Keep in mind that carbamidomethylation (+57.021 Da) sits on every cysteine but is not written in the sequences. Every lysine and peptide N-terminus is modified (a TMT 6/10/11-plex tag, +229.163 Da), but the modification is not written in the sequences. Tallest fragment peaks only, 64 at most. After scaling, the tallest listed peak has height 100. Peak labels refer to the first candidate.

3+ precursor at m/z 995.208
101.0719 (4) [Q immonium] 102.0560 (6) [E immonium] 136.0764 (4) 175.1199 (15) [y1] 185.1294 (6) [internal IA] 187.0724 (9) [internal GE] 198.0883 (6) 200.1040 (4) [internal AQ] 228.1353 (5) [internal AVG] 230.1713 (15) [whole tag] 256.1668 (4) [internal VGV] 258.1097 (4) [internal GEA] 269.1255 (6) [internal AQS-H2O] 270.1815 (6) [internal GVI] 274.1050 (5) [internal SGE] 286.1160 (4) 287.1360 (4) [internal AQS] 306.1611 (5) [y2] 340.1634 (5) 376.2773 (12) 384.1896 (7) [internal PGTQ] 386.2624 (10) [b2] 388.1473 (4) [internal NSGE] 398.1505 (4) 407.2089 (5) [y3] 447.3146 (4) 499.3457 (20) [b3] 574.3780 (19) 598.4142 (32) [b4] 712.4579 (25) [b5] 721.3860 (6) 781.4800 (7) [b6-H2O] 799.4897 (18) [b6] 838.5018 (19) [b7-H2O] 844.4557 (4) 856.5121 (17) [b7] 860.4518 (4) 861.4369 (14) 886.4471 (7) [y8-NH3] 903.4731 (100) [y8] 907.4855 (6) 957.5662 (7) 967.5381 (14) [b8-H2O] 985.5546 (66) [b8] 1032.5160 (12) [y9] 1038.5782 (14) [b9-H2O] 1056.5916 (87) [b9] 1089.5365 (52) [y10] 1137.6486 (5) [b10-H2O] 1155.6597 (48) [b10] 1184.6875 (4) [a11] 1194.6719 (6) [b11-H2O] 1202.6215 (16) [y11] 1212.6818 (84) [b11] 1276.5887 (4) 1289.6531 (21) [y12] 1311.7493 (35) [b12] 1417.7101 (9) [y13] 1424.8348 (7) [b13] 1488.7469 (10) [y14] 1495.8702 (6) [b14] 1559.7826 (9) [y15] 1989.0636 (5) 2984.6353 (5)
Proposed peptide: GVLVNSGEAVGVIAAQSIGEPGTQLTMR, probability 0.99
Mods: only the fixed ones
Calculated monoisotopic mass: 2982.6011 Da
Explained intensity: 89%
Cleavages seen: 22 of 27
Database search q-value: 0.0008
Protein match: DNA-directed RNA polymerase subunit beta' (rpoC, Q0K607)
Residues: 912-939
Organism: Cupriavidus necator
Precursor neutral mass: 2982.602 Da

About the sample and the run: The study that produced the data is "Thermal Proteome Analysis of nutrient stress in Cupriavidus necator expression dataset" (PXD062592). Biological source: Cupriavidus necator H16. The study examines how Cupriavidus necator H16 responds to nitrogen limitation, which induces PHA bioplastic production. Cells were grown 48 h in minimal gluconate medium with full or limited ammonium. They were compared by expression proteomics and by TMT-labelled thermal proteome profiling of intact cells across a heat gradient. Experimental condition: strain: H16; material: cells. The protease here was trypsin. Note that the instrument was Q Exactive. Fragment peaks have been charge-reduced to 1+ wherever their charge could be determined.